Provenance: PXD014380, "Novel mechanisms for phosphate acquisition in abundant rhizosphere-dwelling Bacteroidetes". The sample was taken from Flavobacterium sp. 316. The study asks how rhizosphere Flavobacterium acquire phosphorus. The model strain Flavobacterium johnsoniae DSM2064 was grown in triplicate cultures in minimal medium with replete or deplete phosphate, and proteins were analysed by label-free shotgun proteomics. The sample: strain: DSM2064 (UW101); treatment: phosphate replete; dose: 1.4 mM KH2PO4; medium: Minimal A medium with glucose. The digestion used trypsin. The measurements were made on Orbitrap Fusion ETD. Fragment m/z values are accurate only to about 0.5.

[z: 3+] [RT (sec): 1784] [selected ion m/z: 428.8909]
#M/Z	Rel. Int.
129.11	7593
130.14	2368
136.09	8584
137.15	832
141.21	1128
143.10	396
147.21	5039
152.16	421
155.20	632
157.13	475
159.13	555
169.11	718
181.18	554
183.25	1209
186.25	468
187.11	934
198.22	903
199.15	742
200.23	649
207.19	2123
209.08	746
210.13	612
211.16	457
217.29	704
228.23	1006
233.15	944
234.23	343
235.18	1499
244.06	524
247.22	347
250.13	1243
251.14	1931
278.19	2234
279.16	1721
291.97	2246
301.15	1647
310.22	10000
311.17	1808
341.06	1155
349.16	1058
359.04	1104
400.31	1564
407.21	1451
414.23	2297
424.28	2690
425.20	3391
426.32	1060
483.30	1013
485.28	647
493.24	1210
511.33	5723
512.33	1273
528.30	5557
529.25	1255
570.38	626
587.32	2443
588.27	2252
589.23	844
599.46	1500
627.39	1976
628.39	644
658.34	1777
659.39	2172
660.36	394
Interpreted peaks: {"147.21": "y1", "310.22": "y2", "424.28": "y3", "587.32": "y4", "658.34": "y5", "228.23": "b2", "143.10": "b3^2+", "414.23": "b4", "528.30": "b5", "627.39": "b6", "129.11": "y1-H2O", "407.21": "y3-NH3", "136.09": "imm. Y", "628.39": "b6 iso1"}
Assignment: KVGENVAYNYK
P(correct): 99%
Elemental formula: C58H89N15O18
Calculated monoisotopic mass: 1283.6510 Da
Share of listed intensity explained: 45%
Bonds covered: 9 of 10
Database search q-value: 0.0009